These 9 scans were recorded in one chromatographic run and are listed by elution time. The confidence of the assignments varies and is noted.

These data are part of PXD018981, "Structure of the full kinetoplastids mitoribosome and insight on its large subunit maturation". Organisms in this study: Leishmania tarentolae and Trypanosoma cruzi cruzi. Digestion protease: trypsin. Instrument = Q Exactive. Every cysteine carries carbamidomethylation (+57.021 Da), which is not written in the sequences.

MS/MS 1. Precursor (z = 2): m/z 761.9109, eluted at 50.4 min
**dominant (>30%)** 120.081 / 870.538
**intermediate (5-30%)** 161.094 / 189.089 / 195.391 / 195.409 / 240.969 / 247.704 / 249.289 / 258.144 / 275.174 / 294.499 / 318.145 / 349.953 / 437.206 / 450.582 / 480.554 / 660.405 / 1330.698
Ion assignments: 275.174: y2 +QK | 660.405: y5 +KEK | 870.538: y7 +PL | 189.089: b2 +TS | 437.206: b4 +FT | 258.144: y2-NH3 | 318.145: b3-H2O | 161.094: a2 | 120.081: immonium F
ID: TSFTTDPLKEKQK (confidence 90%)

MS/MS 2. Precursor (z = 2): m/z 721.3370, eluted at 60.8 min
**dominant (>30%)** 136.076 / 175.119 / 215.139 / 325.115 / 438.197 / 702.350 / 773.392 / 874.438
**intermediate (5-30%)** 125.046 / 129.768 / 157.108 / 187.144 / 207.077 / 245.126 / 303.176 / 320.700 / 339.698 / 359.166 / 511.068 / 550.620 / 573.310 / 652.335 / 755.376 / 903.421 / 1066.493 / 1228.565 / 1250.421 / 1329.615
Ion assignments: 175.119: y1 +R | 652.335: y6 | 903.421: b8 | 1066.493: b9 +Y | 157.108: y1-H2O | 245.126: y2-NH3 | 359.166: y4-NH3 | 136.076: immonium Y
ID: RAAACEMLYGGSR (confidence 90%)

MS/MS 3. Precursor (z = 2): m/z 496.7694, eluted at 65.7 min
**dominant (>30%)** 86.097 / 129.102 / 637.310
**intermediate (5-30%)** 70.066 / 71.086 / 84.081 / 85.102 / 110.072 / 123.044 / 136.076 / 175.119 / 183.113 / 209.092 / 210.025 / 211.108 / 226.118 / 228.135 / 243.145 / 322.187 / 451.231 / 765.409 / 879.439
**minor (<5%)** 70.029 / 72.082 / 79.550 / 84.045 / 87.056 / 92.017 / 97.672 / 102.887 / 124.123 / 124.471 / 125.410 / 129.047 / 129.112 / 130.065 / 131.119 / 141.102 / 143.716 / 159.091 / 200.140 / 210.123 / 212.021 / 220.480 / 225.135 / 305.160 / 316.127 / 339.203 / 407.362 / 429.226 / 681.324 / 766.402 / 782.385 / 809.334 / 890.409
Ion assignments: 175.119: y1 +R | 322.187: y2 +F | 451.231: y3 +E | 637.310: y4 +W | 765.409: y5 +K | 228.135: b2 +LN | 305.160: y2-NH3 | 210.123: b2-H2O | 211.108: b2-NH3 | 339.203: b3-NH3 | 200.140: a2 | 243.145: internal NK | 316.127: internal WE | 429.226: internal NKW | 84.045: immonium E-H2O | 84.081: immonium K-NH3 | 86.097: immonium L/I | 87.056: immonium N | 129.112: immonium R | 159.091: immonium W
ID: LNKWEFR (confidence 99%)

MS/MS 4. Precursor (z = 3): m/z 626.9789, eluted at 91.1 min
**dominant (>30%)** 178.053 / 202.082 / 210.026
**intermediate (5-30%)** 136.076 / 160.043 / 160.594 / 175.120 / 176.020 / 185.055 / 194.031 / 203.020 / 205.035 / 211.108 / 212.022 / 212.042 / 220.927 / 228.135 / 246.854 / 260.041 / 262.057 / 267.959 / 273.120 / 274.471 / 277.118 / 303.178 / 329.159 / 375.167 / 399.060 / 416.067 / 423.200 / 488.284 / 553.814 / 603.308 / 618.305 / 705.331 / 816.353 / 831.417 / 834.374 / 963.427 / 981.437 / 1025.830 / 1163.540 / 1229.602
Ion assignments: 175.120: y1 +R | 488.284: y4 +ELA | 603.308: y5 +D | 831.417: y7 +DI | 1229.602: y11 | 228.135: b2 +VQ | 1163.540: b11 | 211.108: b2-NH3
ID: VQEGVHPSDVDIDELAR (confidence 90%)

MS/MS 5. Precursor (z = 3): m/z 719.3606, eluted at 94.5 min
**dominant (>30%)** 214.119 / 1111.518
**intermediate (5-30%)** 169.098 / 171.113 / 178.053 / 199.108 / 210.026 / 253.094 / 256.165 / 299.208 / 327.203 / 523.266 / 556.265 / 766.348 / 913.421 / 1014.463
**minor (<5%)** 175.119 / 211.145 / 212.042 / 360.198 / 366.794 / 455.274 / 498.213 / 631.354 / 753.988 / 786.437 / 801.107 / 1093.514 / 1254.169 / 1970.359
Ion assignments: 1111.518: y9 | 556.265: y9++ | 171.113: b2 +GI | 455.274: b4 +QR | 786.437: b7 +PPH | 523.266: b9++ +MQ | 1093.514: y9-H2O | 631.354: b6-H2O
ID: GIQRPPHMQMAFDRWASK (confidence 60%); else another sequence or form (confidence 40%)
Likely also present: AAALPTFNEYGQR/2 at m/z 719.36, with 175.119: y1 | 214.119: b3 | 327.203: b4 | 360.198: y3 | 766.348: y6 | 1014.463: y8

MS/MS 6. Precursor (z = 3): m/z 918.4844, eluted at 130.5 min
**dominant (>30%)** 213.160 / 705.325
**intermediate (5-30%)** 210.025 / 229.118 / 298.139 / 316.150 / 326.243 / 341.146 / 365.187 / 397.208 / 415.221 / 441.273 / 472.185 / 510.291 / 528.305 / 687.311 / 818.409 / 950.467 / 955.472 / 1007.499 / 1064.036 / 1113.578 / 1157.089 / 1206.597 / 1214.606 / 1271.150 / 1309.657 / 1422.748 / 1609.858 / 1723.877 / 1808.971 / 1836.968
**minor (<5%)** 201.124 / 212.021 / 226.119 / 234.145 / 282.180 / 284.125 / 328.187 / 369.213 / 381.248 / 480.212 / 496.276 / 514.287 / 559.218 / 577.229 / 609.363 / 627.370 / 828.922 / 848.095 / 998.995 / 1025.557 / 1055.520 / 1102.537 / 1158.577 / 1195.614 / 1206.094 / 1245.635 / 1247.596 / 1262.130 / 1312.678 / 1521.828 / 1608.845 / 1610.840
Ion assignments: 234.145: y2 +SK | 365.187: y3 +M | 480.212: y4 +D | 705.325: y6 +PQ | 818.409: y7 +I | 955.472: y8 +H | 1102.537: y9 +F | 1312.678: y11 +PI | 828.922: y14++ +TSR | 950.467: y16++ +NE | 1007.499: y17++ +N | 1064.036: y18++ +L | 1113.578: y19++ +V | 1157.089: y20++ +S | 1214.606: y21++ +D | 1271.150: y22++ +L | 213.160: b2 +LV | 326.243: b3 +L | 441.273: b4 +D | 528.305: b5 +S | 627.370: b6 +V | 687.311: y6-H2O | 998.995: y17-NH3++ | 1055.520: y18-NH3++ | 1206.094: y21-NH3++ | 1262.130: y22-H2O++ | 510.291: b5-H2O | 609.363: b6-H2O | 201.124: internal LD-CO | 226.119: internal PQ | 229.118: internal LD | 298.139: internal LDS-H2O | 316.150: internal LDS | 328.187: internal VLD | 341.146: internal PQD | 415.221: internal VLDS | 472.185: internal PQDM | 559.218: internal PQDMS | 1206.597: y21-NH3++ isotope
ID: LVLDSVLNNETSRPIFHIPQDMSK (confidence 99%)

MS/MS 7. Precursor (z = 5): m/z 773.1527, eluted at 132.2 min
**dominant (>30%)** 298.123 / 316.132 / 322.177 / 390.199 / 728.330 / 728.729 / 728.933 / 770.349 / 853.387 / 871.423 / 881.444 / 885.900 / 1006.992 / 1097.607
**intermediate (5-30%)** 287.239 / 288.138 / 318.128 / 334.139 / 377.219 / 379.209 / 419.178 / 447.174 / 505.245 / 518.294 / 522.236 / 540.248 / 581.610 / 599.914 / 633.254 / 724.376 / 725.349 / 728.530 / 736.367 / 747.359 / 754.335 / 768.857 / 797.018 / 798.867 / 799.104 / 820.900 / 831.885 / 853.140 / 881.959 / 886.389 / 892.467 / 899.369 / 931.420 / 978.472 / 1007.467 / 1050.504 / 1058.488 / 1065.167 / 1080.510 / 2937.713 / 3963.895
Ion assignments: 390.199: y4 | 518.294: y5 +K | 736.367: y7 +SM | 505.245: y9++ +LC | 747.359: y13++ | 820.900: y14++ +F | 871.423: y15++ +T | 978.472: y17++ +DV | 1080.510: y19++ +FG | 728.330: y31^5 | 322.177: b3 +[Gln->pyro-Glu]-QIP | 540.248: b5 +MS | 522.236: b5-H2O | 298.123: internal PMS-H2O | 316.132: internal PMS | 447.174: internal PMSM | 633.254: internal PMSMW | 728.530: y31^5 isotope | 728.729: y31^5 2nd isotope | 728.933: y31^5 3rd isotope
ID: [Gln->pyro-Glu]-QIPMSMWVDHQHNDFGDVTFNRVDLCSMKGEGK (confidence 90%)

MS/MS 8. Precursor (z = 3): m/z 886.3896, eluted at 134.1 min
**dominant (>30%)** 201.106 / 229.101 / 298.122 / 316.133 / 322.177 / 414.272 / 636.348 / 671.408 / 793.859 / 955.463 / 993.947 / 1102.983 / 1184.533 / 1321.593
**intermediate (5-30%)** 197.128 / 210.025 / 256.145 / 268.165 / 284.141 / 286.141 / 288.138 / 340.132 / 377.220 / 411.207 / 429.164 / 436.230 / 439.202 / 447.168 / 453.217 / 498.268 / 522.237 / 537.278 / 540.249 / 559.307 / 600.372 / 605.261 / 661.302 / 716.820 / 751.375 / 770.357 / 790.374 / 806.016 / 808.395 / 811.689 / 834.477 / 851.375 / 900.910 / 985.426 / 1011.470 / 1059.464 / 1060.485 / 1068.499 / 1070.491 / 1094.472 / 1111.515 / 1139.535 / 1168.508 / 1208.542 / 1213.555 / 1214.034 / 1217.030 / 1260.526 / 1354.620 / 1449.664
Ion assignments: 436.230: y3 +FNR | 537.278: y4 +T | 636.348: y5 +V | 751.375: y6 +D | 808.395: y7 +G | 955.463: y8 +F | 1070.491: y9 +D | 1184.533: y10 +N | 1321.593: y11 +H | 661.302: y11++ | 1449.664: y12 +Q | 793.859: y13++ +H | 851.375: y14++ +D | 900.910: y15++ +V | 993.947: y16++ +W | 1059.464: y17++ +M | 1102.983: y18++ +S | 1168.508: y19++ +M | 1217.030: y20++ +P | 811.689: y20+++ | 322.177: b3 +[Gln->pyro-Glu]-QIP | 453.217: b4 +M | 540.249: b5 +S | 716.820: y12-NH3++ | 985.426: y16-NH3++ | 1094.472: y18-NH3++ | 522.237: b5-H2O | 197.128: a2 | 201.106: internal PM-CO | 229.101: internal PM | 298.122: internal PMS-H2O | 316.133: internal PMS
ID: [Gln->pyro-Glu]-QIPMSMWVDHQHNDFGDVTFNR (confidence 99%)

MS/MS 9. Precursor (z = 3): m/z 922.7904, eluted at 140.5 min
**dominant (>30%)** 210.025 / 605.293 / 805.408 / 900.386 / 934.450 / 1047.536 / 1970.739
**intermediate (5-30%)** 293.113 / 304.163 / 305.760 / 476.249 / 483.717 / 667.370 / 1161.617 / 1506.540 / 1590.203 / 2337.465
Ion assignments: 304.163: y2 +ER | 476.249: y4 +TA | 605.293: y5 +E | 805.408: y7 +SI | 934.450: y8 +E | 1047.536: y9 +I | 293.113: internal YE
ID: LLPPEM[Oxidation]GPFQYESTLIESIETAER (confidence 90%)